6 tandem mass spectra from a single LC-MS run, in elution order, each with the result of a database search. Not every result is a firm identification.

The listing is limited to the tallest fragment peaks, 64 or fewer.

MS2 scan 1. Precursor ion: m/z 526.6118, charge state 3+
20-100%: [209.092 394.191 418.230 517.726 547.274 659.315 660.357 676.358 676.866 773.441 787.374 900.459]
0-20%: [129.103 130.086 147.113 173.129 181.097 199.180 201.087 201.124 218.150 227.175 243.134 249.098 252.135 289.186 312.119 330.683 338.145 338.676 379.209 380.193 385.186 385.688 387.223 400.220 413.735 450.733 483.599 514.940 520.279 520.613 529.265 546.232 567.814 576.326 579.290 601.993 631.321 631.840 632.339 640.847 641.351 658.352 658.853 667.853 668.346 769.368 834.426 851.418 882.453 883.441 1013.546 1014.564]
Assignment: Q[Deamidated]PAEHLQLLEEAAK
How sure: 99%
Competing matches: none
Matched intensity: 72%
Protein match: DNA replication licensing factor MCM5 (MCM5, P33992)
Position in protein: 91-104
Measured neutral mass: 1576.814 Da
Residues whose order the peaks leave open: P2-A3, H5-Q7
Ions assigned: 147.113 -> y1, 218.150 -> y2, 289.186 -> y3, 418.230 -> y4, 547.274 -> y5, 660.357 -> y6, 330.683 -> y6²⁺, 773.441 -> y7, 387.223 -> y7²⁺, 576.326 -> y10²⁺, 640.847 -> y11²⁺, 483.599 -> y13³⁺, 129.103 -> y1-H2O, 130.086 -> y1-NH3, 201.124 -> y2-NH3, 400.220 -> y4-H2O, 529.265 -> y5-H2O, 567.814 -> y10-NH3²⁺, 631.840 -> y11-H2O²⁺, 632.339 -> y11-NH3²⁺, 667.853 -> y12-NH3²⁺, 209.092 -> b2-H2O, 546.232 -> b5-H2O, 659.315 -> b6-H2O, 787.374 -> b7-H2O, 394.191 -> b7-H2O²⁺, 900.459 -> b8-H2O, 450.733 -> b8-H2O²⁺, 1013.546 -> b9-H2O, 520.613 -> precursor-H2O³⁺, 199.180 -> LL-CO internal, 201.087 -> AE internal, 227.175 -> LL internal, 243.134 -> LE internal, 338.145 -> AEH internal, 379.209 -> HLQ internal, 380.193 -> EHL internal, 641.351 -> y11²⁺ 13C

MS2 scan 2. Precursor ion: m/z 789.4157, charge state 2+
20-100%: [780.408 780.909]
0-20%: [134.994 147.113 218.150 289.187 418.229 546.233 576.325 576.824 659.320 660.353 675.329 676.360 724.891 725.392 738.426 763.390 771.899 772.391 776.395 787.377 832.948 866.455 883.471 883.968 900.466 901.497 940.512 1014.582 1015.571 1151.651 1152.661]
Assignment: Q[Deamidated]PAEHLQLLEEAAK
How sure: 60%
Competing matches: QPAEHLQLLEEAAK at M+1 (prob. 40%)
Protein match: DNA replication licensing factor MCM5 (MCM5, P33992)
Position in protein: 91-104
Measured neutral mass: 1576.817 Da
Ions assigned (first sequence): 147.113 -> y1, 218.150 -> y2, 289.187 -> y3, 418.229 -> y4, 660.353 -> y6, 901.497 -> y8, 1014.582 -> y9, 1151.651 -> y10, 576.325 -> y10²⁺, 676.360 -> y12²⁺, 724.891 -> y13²⁺, 546.233 -> b5-H2O, 659.320 -> b6-H2O, 787.377 -> b7-H2O, 780.408 -> precursor-H2O²⁺, 576.824 -> y10²⁺ 13C, 725.392 -> y13²⁺ 13C, 780.909 -> precursor-H2O²⁺ 13C, 1152.661 -> y10 13C

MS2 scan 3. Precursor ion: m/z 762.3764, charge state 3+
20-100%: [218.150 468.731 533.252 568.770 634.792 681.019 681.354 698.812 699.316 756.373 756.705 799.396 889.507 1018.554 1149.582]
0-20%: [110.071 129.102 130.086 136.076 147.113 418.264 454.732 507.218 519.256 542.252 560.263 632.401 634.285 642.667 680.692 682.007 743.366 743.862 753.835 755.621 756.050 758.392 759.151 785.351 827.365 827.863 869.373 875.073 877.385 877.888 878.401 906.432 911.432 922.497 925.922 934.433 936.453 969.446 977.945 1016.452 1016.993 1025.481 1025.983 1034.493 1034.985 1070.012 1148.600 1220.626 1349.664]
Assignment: EDDRVAIHEAMEQQ[Deamidated]TISIAK
How sure: 50%
Competing matches: EDDRVAIHEAMEQ[Deamidated]QTISIAK (prob. 50%)
Protein match: DNA replication licensing factor MCM5 (MCM5, P33992)
Position in protein: 452-471
Measured neutral mass: 2284.107 Da
Ions assigned (first sequence): 147.113 -> y1, 218.150 -> y2, 418.264 -> y4, 632.401 -> y6, 889.507 -> y8, 1018.554 -> y9, 1149.582 -> y10, 1220.626 -> y11, 1349.664 -> y12, 743.862 -> y13²⁺, 681.019 -> y18³⁺, 799.396 -> b7, 936.453 -> b8, 468.731 -> b8²⁺, 533.252 -> b9²⁺, 568.770 -> b10²⁺, 634.285 -> b11²⁺, 698.812 -> b12²⁺, 827.365 -> b14²⁺, 877.888 -> b15²⁺, 934.433 -> b16²⁺, 977.945 -> b17²⁺, 1034.493 -> b18²⁺, 1070.012 -> b19²⁺, 129.102 -> y1-H2O, 130.086 -> y1-NH3, 560.263 -> b10-NH3²⁺, 753.835 -> b13-H2O²⁺, 869.373 -> b15-NH3²⁺, 925.922 -> b16-NH3²⁺, 1025.481 -> b18-H2O²⁺, 1025.983 -> b18-NH3²⁺, 756.373 -> precursor-H2O³⁺, 756.705 -> precursor-NH3³⁺, 110.071 -> imm(H), 634.792 -> b11²⁺ 13C, 681.354 -> y18³⁺ 13C, 699.316 -> b12²⁺ 13C, 827.863 -> b14²⁺ 13C, 1034.985 -> b18²⁺ 13C

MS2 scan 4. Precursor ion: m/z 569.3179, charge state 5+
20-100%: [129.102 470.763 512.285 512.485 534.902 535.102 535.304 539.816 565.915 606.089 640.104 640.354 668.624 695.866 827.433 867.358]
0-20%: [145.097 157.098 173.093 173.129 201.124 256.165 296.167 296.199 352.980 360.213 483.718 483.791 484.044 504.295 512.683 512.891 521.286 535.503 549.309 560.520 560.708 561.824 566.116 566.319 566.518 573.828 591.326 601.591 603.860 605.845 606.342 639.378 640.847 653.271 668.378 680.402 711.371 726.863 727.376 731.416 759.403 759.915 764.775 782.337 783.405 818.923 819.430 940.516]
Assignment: TAIHEVMEQGRVTIAKAGIHARLNAR
How sure: 90%
Competing matches: none
Matched intensity: 39%
Protein match: DNA replication licensing factor MCM3 (MCM3, P25205)
Position in protein: 420-445
Measured neutral mass: 2841.553 Da
Residues whose order the peaks leave open: T1-A2, H4-V6, M7-T13, G18-R26
Ions assigned: 504.295 -> y9²⁺, 539.816 -> y10²⁺, 360.213 -> y10³⁺, 603.860 -> y11²⁺, 639.378 -> y12²⁺, 731.416 -> y20³⁺, 512.285 -> y23⁵⁺, 534.902 -> y24⁵⁺, 173.093 -> b2, 726.863 -> b13²⁺, 783.405 -> b14²⁺, 818.923 -> b15²⁺, 145.097 -> a2, 565.915 -> precursor-NH3⁵⁺, 512.485 -> y23⁵⁺ 13C, 512.683 -> y23⁵⁺ 13C2, 535.102 -> y24⁵⁺ 13C, 535.304 -> y24⁵⁺ 13C2, 535.503 -> y24⁵⁺ 13C3, 566.116 -> precursor-NH3⁵⁺ 13C, 566.319 -> precursor-NH3⁵⁺ 13C2, 566.518 -> precursor-NH3⁵⁺ 13C3, 819.430 -> b15²⁺ 13C

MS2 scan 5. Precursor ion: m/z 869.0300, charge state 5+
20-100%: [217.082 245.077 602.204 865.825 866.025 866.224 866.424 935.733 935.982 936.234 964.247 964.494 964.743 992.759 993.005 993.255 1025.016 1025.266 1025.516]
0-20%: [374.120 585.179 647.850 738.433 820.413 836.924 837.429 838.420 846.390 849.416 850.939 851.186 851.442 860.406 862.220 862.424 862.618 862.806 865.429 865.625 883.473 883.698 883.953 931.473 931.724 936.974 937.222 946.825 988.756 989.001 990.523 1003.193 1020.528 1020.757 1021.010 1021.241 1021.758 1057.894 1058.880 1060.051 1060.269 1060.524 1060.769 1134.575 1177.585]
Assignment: DEENNPLETEYGLSVYKDHQTITIQEMPEKAPAGQLPR
How sure: 60%
Competing matches: something else (prob. 40%)
Measured neutral mass: 4340.114 Da
Ions assigned: 738.433 -> y7, 647.850 -> y12²⁺, 883.473 -> y16²⁺, 990.523 -> y18²⁺, 1003.193 -> y27³⁺, 245.077 -> b2, 374.120 -> b3, 602.204 -> b5, 585.179 -> b5-NH3, 217.082 -> a2, 865.429 -> precursor-H2O⁵⁺, 865.625 -> precursor-NH3⁵⁺, 865.825 -> precursor-NH3⁵⁺ 13C, 866.025 -> precursor-NH3⁵⁺ 13C2, 866.224 -> precursor-NH3⁵⁺ 13C3

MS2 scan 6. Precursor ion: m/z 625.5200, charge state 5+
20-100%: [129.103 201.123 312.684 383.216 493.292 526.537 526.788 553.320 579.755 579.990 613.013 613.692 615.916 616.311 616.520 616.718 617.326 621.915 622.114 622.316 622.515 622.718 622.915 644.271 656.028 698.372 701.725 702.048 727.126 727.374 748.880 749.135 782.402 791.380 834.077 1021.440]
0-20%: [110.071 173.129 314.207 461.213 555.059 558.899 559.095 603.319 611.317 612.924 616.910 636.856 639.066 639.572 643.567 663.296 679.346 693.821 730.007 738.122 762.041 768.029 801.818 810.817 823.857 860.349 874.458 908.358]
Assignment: MSDMDRTAIHEVMEQGRVTIAKAGIHAR
How sure: 90%
Competing matches: none
Matched intensity: 48%
Protein match: DNA replication licensing factor MCM3 (MCM3, P25205)
Position in protein: 414-441
Measured neutral mass: 3122.564 Da
Residues whose order the peaks leave open: M1-D3, M4-A8, M13-E14, Q15-R17, V18-T19, I20-A21, G24-I25, H26-R28
Ions assigned: 383.216 -> y3, 553.320 -> y5, 312.684 -> y6²⁺, 493.292 -> y14³⁺, 579.990 -> y16³⁺, 613.013 -> y17³⁺, 656.028 -> y18³⁺, 701.725 -> y19³⁺, 558.899 -> y25⁵⁺, 908.358 -> b8, 1021.440 -> b9, 579.755 -> b10²⁺, 644.271 -> b11²⁺, 693.821 -> b12²⁺, 823.857 -> b14²⁺, 663.296 -> b17³⁺, 730.007 -> b19³⁺, 791.380 -> b21³⁺, 834.077 -> b22³⁺, 621.915 -> precursor-H2O⁵⁺, 622.114 -> precursor-NH3⁵⁺, 314.207 -> VTI internal, 110.071 -> imm(H), 559.095 -> y25⁵⁺ 13C, 622.316 -> precursor-NH3⁵⁺ 13C, 622.515 -> precursor-NH3⁵⁺ 13C2, 622.718 -> precursor-NH3⁵⁺ 13C3

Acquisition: Source organism: Homo sapiens. Protease used: trypsin. The fragments were produced by HCD.